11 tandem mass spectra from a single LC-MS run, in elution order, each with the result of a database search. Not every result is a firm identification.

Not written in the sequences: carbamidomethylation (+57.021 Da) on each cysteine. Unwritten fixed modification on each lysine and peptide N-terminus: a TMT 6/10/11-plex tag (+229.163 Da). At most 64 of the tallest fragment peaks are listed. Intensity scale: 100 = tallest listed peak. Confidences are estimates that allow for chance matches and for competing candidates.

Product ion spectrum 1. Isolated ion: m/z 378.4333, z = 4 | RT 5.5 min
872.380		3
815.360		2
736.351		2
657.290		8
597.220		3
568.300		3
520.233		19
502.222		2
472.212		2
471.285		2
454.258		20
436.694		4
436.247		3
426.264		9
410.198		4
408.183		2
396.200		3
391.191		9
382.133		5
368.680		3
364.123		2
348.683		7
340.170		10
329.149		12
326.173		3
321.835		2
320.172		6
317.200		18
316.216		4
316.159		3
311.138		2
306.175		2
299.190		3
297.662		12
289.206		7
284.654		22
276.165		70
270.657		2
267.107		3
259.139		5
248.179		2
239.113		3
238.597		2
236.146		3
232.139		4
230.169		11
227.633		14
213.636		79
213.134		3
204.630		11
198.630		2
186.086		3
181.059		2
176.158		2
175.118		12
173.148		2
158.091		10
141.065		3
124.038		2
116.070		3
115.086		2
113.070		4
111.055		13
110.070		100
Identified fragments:
y_1 +R	175.118
y_2 +T	276.165
y_3 +D	391.191
y_4 +E	520.233
y_5 +H	657.290
y_5²⁺	329.149
y_7 +GT	815.360
y_7²⁺	408.183
y_8 +G	872.380
y_8²⁺	436.694
y_9²⁺ +A	472.212
b_1 +S	317.200
b_2 +H	454.258
b_2²⁺	227.633
b_3 +N	568.300
b_3²⁺	284.654
b_4²⁺ +A	320.172
b_5²⁺ +G	348.683
y_1-NH3	158.091
y_2-NH3	259.139
y_4-H2O	502.222
b_2-H2O	436.247
b_5-NH3²⁺	340.170
b_6-NH3	736.351
b_6-NH3²⁺	368.680
a_1	289.206
a_2	426.264
internal NA	186.086
internal TH	239.113
internal HE	267.107
internal HED-H2O	364.123
internal HED	382.133
imm H	110.070
tag ion	230.169
Plausible peptides:
1. SHNAGGTHEDTR: very strong
Modified residues: only the fixed ones | Chemical formula: C57[13C]4H96N21[15N]O23 | Bonds covered: 10 of 11 | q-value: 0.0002 | Neutral mass: 1509.704 Da | Order not fixed by the main ion series: G6-T7

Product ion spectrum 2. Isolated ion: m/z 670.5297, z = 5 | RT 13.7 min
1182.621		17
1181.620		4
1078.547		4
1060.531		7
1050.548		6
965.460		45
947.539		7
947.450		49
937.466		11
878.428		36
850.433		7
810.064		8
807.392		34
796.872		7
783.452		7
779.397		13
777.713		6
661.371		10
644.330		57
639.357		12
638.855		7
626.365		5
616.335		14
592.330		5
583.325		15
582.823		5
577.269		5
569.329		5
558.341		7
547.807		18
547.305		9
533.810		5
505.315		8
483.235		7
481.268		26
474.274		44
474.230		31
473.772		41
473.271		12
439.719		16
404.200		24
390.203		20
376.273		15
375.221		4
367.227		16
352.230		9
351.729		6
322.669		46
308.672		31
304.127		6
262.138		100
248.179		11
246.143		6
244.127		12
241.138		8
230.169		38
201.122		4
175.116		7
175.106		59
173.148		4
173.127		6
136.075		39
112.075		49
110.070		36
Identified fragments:
y_1 +K	376.273
y_2 +E	505.315
b_1 +H	367.227
b_6²⁺	483.235
b_11²⁺	796.872
b_12³⁺ +H	577.269
b_6-H2O²⁺	474.230
imm H	110.070
tag ion	230.169
Plausible peptides:
1. HFAENHPECLQHVAVSSGSGQNDLEK: weak
Neutral mass: 3347.612 Da

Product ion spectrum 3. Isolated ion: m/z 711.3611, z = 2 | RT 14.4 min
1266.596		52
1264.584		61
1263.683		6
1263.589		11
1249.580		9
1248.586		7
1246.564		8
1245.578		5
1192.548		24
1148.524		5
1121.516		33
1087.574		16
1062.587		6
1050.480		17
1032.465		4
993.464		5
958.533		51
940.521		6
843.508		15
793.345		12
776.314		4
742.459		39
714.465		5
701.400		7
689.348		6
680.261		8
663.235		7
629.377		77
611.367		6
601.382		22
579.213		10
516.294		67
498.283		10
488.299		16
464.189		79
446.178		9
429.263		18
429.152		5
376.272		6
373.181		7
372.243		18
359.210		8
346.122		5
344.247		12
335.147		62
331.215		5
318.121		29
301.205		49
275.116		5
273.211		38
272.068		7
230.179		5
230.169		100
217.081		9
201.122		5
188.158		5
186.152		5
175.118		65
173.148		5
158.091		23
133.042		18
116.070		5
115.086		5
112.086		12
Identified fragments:
y_1 +R	175.118
y_2 +C	335.147
y_3 +E	464.189
y_4 +D	579.213
y_5 +T	680.261
y_6 +L	793.345
y_8 +SL	993.464
y_9 +G	1050.480
y_10 +A	1121.516
b_1 +A	301.205
b_2 +A	372.243
b_3 +G	429.263
b_4 +S	516.294
b_5 +L	629.377
b_6 +L	742.459
b_7 +T	843.508
b_8 +D	958.533
b_9 +E	1087.574
y_1-NH3	158.091
y_2-NH3	318.121
y_3-H2O	446.178
y_5-NH3	663.235
y_6-NH3	776.314
y_9-H2O	1032.465
b_4-H2O	498.283
b_5-H2O	611.367
b_8-H2O	940.521
a_1	273.211
a_2	344.247
a_4	488.299
a_5	601.382
a_6	714.465
internal SL	201.122
internal TD	217.081
internal TDE	346.122
imm R-NH3	112.086
imm C(cam)	133.042
tag ion	230.169
Plausible peptides:
1. AAGSLLTDECR: very strong
Modified residues: only the fixed ones | Chemical formula: C55[13C]4H101N16[15N]O21S | Bonds covered: 10 of 10 | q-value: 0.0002 | Neutral mass: 1420.708 Da | Order not fixed by the main ion series: none

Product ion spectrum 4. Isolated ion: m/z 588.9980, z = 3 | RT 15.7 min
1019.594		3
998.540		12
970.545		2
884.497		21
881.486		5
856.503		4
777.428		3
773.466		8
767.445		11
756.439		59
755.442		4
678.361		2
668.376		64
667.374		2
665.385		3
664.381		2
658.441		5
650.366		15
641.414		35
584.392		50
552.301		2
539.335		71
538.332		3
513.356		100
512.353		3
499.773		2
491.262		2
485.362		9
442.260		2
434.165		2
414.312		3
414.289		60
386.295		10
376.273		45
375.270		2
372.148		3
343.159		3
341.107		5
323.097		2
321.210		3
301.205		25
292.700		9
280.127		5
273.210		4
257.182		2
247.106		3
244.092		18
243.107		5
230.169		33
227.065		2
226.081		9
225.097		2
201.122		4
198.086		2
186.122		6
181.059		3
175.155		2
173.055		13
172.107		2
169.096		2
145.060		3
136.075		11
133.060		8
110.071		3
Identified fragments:
y_1 +K	376.273
y_2 +Y	539.335
y_3 +E	668.376
y_4 +V	767.445
y_5 +N	881.486
b_1 +A	301.205
b_2 +I	414.289
b_3 +V	513.356
b_4 +A	584.392
b_5 +G	641.414
b_6 +D	756.439
b_7 +Q	884.497
b_8 +N	998.540
y_3-H2O	650.366
a_1	273.210
a_2	386.295
a_3	485.362
a_7	856.503
a_8	970.545
internal GD-CO	145.060
internal GD	173.055
internal QN	243.107
internal DQ	244.092
internal NVE	343.159
internal AGDQ	372.148
imm Y	136.075
tag ion	230.169
Plausible peptides:
1. AIVAGDQNVEYK: very strong
Modified residues: only the fixed ones | Chemical formula: C73[13C]8H131N17[15N]2O24 | Bonds covered: 11 of 11 | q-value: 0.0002 | Neutral mass: 1763.972 Da | Order not fixed by the main ion series: none

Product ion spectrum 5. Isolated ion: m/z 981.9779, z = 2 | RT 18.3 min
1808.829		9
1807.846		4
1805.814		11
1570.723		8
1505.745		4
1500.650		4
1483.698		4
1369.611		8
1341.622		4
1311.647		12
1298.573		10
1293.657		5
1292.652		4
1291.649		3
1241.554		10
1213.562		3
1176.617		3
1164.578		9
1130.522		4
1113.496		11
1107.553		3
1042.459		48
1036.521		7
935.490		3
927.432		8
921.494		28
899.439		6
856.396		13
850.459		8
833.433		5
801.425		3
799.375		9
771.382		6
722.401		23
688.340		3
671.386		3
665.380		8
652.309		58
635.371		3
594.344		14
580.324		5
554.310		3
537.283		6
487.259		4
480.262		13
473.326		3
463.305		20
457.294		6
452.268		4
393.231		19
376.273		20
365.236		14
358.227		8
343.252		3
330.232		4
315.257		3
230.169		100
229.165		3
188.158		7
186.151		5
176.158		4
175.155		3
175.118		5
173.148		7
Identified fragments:
y_1 +K	376.273
y_2 +S	463.305
y_3 +M	594.344
y_4 +A	665.380
y_5 +G	722.401
y_6 +Q	850.459
y_7 +A	921.494
y_8 +D	1036.521
y_9 +A	1107.553
y_10 +G	1164.578
y_11 +F	1311.647
y_13 +GD	1483.698
y_14 +S	1570.723
b_1 +Y	393.231
b_2 +S	480.262
b_3 +G	537.283
b_4 +D	652.309
b_5 +F	799.375
b_6 +G	856.396
b_7 +A	927.432
b_8 +D	1042.459
b_9 +A	1113.496
b_10 +Q	1241.554
b_11 +G	1298.573
b_12 +A	1369.611
b_13 +M	1500.650
y_6-NH3	833.433
a_1	365.236
a_2	452.268
a_5	771.382
a_7	899.439
a_10	1213.562
a_12	1341.622
tag ion	230.169
Plausible peptides:
1. YSGDFGADAQGAMSK: very strong
Modified residues: only the fixed ones | Chemical formula: C79[13C]8H133N19[15N]2O28S | Bonds covered: 14 of 14 | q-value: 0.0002 | Neutral mass: 1961.941 Da | Order not fixed by the main ion series: none

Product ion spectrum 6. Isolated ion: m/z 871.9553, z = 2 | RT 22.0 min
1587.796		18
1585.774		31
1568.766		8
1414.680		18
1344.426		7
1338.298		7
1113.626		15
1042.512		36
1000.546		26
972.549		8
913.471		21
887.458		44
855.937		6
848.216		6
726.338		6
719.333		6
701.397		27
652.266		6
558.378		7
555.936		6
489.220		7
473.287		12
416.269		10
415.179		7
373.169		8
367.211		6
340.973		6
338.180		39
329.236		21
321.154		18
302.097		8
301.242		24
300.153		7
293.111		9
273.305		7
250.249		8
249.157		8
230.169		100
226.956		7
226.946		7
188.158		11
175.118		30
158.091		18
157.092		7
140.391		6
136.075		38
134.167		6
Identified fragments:
y_1 +R	175.118
y_2 +Y	338.180
y_7	913.471
y_8 +E	1042.512
y_12	1414.680
b_1 +V	329.236
b_2 +S	416.269
b_3 +G	473.287
b_5 +LD	701.397
b_7 +EG	887.458
b_8 +L	1000.546
b_9 +L	1113.626
y_1-NH3	158.091
y_2-NH3	321.154
y_5-NH3	726.338
a_1	301.242
a_8	972.549
internal YE	293.111
internal EGL	300.153
internal DEG	302.097
internal SGLD	373.169
internal GLDE	415.179
imm Y	136.075
tag ion	230.169
Plausible peptides:
1. VSGLDEGLLYEYR: very strong
Modified residues: only the fixed ones | Chemical formula: C76[13C]4H124N17[15N]O25 | Bonds covered: 10 of 12 | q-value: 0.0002 | Neutral mass: 1741.896 Da | Order not fixed by the main ion series: L4-D5, Y10-E11

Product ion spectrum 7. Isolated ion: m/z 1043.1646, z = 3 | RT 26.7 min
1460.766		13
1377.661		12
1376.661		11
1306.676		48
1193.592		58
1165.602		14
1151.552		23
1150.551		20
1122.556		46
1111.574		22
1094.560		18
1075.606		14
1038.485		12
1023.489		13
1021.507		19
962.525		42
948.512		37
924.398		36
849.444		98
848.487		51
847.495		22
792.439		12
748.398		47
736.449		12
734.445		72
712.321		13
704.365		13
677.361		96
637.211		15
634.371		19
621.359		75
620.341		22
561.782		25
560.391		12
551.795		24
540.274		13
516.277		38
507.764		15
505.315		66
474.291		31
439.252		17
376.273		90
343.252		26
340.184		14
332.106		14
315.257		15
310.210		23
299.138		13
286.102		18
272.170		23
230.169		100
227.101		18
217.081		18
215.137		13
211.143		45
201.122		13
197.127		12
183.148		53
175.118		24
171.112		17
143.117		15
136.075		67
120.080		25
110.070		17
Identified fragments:
y_1 +K	376.273
y_2 +E	505.315
y_3 +D	620.341
y_4 +G	677.361
y_5 +A	748.398
y_6 +T	849.444
y_7 +V	948.512
y_8 +Y	1111.574
b_1 +I	343.252
b_2 +M	474.291
b_3 +F	621.359
b_4 +I	734.445
b_5 +N	848.487
b_6 +N	962.525
b_7 +C	1122.556
b_8 +A	1193.592
b_9 +L	1306.676
a_1	315.257
a_7	1094.560
a_8	1165.602
internal LT-H2O	197.127
internal VT	201.122
internal LT	215.137
internal TD	217.081
internal TDD	332.106
imm F	120.080
imm Y	136.075
tag ion	230.169
Plausible peptides:
1. IMFINNCALTDDSEYYVTAGDEK: very strong
Modified residues: only the fixed ones | Chemical formula: C131[13C]8H213N29[15N]2O46S2 | Bonds covered: 17 of 22 | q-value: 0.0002 | Neutral mass: 3126.472 Da | Order not fixed by the main ion series: T10-Y15

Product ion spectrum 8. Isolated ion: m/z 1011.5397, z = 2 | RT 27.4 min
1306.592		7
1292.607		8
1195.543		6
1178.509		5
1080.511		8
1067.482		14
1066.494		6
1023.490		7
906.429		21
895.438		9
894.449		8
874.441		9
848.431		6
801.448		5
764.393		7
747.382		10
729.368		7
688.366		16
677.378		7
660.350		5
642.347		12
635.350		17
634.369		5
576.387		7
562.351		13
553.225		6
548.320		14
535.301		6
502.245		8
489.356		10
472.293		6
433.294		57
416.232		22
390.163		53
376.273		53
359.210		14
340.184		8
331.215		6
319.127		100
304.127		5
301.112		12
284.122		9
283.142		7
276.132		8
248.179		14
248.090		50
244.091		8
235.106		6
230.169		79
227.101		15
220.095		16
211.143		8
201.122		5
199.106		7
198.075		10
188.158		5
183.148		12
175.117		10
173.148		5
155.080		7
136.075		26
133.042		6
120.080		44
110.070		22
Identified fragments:
y_1 +K	376.273
y_2 +L	489.356
y_3 +S	576.387
b_1 +E	359.210
b_2 +I	472.293
b_4 +TD	688.366
b_5 +L	801.448
a_1	331.215
imm C(cam)	133.042
tag ion	230.169
Plausible peptides:
1. EITDLCNELESLK: strong
Modified residues: only the fixed ones | Chemical formula: C81[13C]8H150N18[15N]2O30S | Bonds covered: 7 of 12 | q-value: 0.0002 | Neutral mass: 2021.065 Da | Order not fixed by the main ion series: T3-D4, C6-E10

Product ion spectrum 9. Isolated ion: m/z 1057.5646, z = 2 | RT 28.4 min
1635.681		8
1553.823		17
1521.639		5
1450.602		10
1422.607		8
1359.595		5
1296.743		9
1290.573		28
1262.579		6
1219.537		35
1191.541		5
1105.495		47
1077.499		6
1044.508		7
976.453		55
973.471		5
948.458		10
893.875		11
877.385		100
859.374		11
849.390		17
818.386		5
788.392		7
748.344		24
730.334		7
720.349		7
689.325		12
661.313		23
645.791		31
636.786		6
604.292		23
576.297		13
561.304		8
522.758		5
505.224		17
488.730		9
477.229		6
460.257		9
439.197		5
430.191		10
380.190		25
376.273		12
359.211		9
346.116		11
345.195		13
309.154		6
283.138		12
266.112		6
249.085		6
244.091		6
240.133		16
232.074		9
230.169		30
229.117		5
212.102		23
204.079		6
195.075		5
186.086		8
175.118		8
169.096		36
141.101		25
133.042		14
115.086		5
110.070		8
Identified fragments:
y_1 +R	175.118
y_11	1296.743
y_13 +PC	1553.823
b_1 +E	359.211
b_2 +T	460.257
b_3 +T	561.304
b_5 +PC	818.386
imm C(cam)	133.042
tag ion	230.169
Plausible peptides:
1. ETTPCPSVLQLEELLR: strong
Modified residues: only the fixed ones | Chemical formula: C89[13C]4H157N22[15N]O30S | Bonds covered: 5 of 15 | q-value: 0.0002 | Neutral mass: 2113.115 Da | Order not fixed by the main ion series: P4-C5, P6-L15

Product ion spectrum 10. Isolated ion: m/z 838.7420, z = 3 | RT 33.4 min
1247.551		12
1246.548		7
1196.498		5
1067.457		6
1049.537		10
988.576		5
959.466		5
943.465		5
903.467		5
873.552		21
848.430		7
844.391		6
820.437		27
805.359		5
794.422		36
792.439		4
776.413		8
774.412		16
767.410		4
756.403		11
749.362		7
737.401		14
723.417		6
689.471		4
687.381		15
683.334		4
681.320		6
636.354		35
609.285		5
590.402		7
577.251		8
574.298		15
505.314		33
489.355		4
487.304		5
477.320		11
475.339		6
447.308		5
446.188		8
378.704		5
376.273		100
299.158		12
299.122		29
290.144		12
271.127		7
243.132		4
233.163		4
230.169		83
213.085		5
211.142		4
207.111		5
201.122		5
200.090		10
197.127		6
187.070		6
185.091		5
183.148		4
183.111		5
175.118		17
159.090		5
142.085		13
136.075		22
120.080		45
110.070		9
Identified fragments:
y_1 +R	175.118
y_2 +D	290.144
y_5 +TAD	577.251
y_7 +EV	805.359
y_9 +FD	1067.457
y_10 +E	1196.498
b_3 +NTE	574.298
b_4 +I	687.381
b_5 +S	774.412
b_7 +FQ	1049.537
b_5-H2O	756.403
b_6-H2O	903.467
imm F	120.080
tag ion	230.169
Plausible peptides:
1. NTEISFQLGVEFDEVTADDR: very strong
Modified residues: only the fixed ones | Chemical formula: C106[13C]4H169N26[15N]O40 | Bonds covered: 10 of 19 | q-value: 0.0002 | Neutral mass: 2513.204 Da | Order not fixed by the main ion series: N1-E3, F6-Q7, L8-V10, F12-D13, E14-V15, T16-D18

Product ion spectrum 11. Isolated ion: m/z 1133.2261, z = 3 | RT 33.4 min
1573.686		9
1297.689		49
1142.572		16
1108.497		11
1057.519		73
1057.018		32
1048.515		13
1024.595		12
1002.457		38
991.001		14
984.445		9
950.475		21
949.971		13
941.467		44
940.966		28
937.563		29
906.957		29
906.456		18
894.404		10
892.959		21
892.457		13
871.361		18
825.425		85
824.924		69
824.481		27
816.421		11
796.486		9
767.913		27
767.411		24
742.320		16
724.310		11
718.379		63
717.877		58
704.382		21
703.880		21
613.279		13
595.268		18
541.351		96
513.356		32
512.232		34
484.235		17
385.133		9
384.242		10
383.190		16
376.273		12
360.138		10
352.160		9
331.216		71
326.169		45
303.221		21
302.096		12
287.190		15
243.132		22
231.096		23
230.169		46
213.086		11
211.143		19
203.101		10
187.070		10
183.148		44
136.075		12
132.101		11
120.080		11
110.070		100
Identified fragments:
y_1 +L	132.101
y_9	1002.457
b_1 +T	331.216
b_3 +PI	541.351
b_5 +PW	824.481
b_6 +L	937.563
b_7 +S	1024.595
b_10 +SGE	1297.689
b_11²⁺ +H	717.877
b_12²⁺ +V	767.411
b_13²⁺ +D	824.924
b_14²⁺ +Y	906.456
b_15²⁺ +S	949.971
b_17²⁺ +VD	1057.018
y_2-H2O	243.132
y_9-H2O	984.445
b_15-H2O²⁺	940.966
a_1	303.221
a_3	513.356
a_5	796.486
internal PI-CO	183.148
internal GE	187.070
internal ET-CO	203.101
internal PI	211.143
internal ET-H2O	213.086
internal ET	231.096
internal DGE	302.096
internal PLD	326.169
internal HVD	352.160
internal ETE	360.138
internal PLDG	383.190
internal PLDGE	512.232
internal PLDGET	613.279
imm H	110.070
imm Y	136.075
tag ion	230.169
b_11²⁺ iso1	718.379
b_12²⁺ iso1	767.913
b_13²⁺ iso1	825.425
b_14²⁺ iso1	906.957
b_15-H2O²⁺ iso1	941.467
b_15²⁺ iso1	950.475
b_17²⁺ iso1	1057.519
Plausible peptides:
1. TPIPWLSSGEHVDYSVDIGIPLDGETEEL: very strong
Modified residues: only the fixed ones | Chemical formula: C150[13C]4H234N33[15N]O52 | Bonds covered: 14 of 28 | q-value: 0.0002 | Neutral mass: 3396.656 Da | Order not fixed by the main ion series: P2-I3, P4-W5, S8-E10, V16-D17, I18-I20, P21-E28

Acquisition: Protease: trypsin. Fragmentation technique: HCD.